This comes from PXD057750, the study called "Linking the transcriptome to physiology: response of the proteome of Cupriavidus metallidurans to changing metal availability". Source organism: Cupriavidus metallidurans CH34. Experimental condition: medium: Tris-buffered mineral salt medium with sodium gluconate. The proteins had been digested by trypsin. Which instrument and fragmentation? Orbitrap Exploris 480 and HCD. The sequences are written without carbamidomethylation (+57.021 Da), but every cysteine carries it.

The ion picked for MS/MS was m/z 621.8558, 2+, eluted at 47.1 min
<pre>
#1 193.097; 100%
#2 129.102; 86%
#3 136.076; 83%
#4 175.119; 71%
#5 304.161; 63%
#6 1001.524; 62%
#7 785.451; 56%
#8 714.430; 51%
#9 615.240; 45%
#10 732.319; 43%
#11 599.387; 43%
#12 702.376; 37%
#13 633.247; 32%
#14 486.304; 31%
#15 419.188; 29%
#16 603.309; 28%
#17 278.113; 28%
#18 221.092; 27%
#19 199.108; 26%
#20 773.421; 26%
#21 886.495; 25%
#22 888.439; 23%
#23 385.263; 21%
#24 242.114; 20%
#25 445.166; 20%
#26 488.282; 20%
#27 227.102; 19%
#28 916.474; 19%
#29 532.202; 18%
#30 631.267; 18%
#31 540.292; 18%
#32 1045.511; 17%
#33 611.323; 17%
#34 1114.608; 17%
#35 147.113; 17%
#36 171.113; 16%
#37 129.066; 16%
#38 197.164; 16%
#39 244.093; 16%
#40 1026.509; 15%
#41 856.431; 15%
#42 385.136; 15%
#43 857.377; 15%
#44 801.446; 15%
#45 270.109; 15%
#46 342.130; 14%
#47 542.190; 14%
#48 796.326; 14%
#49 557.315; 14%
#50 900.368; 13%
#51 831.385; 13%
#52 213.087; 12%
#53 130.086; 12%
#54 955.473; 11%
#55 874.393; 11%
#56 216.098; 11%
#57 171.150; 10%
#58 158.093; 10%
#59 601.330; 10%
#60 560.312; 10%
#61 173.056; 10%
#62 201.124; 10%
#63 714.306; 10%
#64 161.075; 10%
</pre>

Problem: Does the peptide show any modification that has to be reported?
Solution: No, there is none to report.

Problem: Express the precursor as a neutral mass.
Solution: 1241.697 Da; that is (m/z − 1.00728) times 2.

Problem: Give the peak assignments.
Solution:
mz,ion
158.093,y1-NH3+
175.119,y1+
304.161,y2+
601.330,y5+
702.376,y6+
773.421,y7+
888.439,y8+
1001.524,y9+
1114.608,y10+

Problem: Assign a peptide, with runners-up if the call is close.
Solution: KILDATPSIER
Reliability: 99%
Probable co-eluting peptide: GYGMGDAGQAMNVAHQQK (3+), giving y1+ 147.113, b2+ 221.092, b3+ 278.113, y4+ 540.292, y5+ 611.323, y8+ 955.473, y9+ 1026.509